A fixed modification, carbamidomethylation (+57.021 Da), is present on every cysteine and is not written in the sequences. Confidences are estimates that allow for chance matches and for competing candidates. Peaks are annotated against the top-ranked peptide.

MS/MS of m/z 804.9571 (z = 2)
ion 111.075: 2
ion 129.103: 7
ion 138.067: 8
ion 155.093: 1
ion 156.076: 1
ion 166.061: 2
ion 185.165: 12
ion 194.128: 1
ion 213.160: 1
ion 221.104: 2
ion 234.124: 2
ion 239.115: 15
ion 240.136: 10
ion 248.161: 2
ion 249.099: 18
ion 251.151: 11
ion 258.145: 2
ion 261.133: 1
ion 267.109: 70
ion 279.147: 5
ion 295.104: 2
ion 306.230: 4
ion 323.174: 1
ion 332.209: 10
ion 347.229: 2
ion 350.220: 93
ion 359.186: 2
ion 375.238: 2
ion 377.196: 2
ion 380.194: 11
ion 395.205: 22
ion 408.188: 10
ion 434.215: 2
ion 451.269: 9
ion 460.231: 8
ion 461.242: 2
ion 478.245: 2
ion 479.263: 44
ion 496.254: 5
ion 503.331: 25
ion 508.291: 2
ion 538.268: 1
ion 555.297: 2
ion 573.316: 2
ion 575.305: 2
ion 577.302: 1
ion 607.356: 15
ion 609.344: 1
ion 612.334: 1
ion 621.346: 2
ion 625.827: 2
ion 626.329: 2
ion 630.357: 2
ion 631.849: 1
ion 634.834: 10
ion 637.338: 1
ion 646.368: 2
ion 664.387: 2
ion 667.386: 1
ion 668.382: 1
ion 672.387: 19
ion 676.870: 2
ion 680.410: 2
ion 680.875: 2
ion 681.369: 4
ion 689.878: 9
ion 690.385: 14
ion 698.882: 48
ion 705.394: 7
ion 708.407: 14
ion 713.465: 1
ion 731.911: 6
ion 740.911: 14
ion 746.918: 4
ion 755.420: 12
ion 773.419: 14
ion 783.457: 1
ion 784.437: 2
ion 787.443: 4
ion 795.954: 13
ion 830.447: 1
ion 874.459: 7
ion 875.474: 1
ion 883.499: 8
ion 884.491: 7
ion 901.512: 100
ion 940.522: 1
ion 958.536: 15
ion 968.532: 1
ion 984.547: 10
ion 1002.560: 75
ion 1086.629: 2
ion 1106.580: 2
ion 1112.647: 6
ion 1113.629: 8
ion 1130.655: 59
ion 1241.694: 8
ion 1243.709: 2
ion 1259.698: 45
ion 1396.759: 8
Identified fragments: 248.161 [y2] | 347.229 [y3] | 503.331 [y4] | 705.394 [y6] | 901.512 [y8] | 1002.560 [y9] | 1130.655 [y10] | 1259.698 [y11] | 630.357 [y11 2+] | 1396.759 [y12] | 698.882 [y12 2+] | 755.420 [y13 2+] | 213.160 [b2] | 350.220 [b3] | 479.263 [b4] | 607.356 [b5] | 708.407 [b6] | 1106.580 [b10] | 631.849 [b11 2+] | 731.911 [b13 2+] | 129.103 [y1-H2O] | 883.499 [y8-H2O] | 884.491 [y8-NH3] | 984.547 [y9-H2O] | 1112.647 [y10-H2O] | 1113.629 [y10-NH3] | 1241.694 [y11-H2O] | 621.346 [y11-H2O 2+] | 689.878 [y12-H2O 2+] | 746.918 [y13-NH3 2+] | 332.209 [b3-H2O] | 787.443 [b7-H2O] | 185.165 [a2] | 451.269 [a4] | 680.410 [a6] | 795.954 [precursor-H2O 2+] | 239.115 [int HE-CO] | 240.136 [int EK-H2O] | 249.099 [int HE-H2O] | 251.151 [int LH] | 258.145 [int EK] | 267.109 [int HE] | 377.196 [int HEK-H2O] | 380.194 [int LHE] | 395.205 [int HEK] | 496.254 [int HEKT] | 508.291 [int LHEK] | 690.385 [y12-H2O 2+ isotope]
Suggested sequence: VLHEKTPVSDRVTK (0.99)
Molecular formula: C70H121N21O22
Theoretical neutral mass: 1607.8995 Da
Error: +0.1 ppm
Backbone bonds with an ion: 11 of 13
Source protein: Albumin (ALB, P02768)
Location: 486-499
Taxon: Homo sapiens
Precursor neutral mass: 1607.900 Da
Order not shown by the fragments: P7-V8, S9-D10

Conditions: Species of origin: Homo sapiens. Spectra were acquired by HCD fragmentation.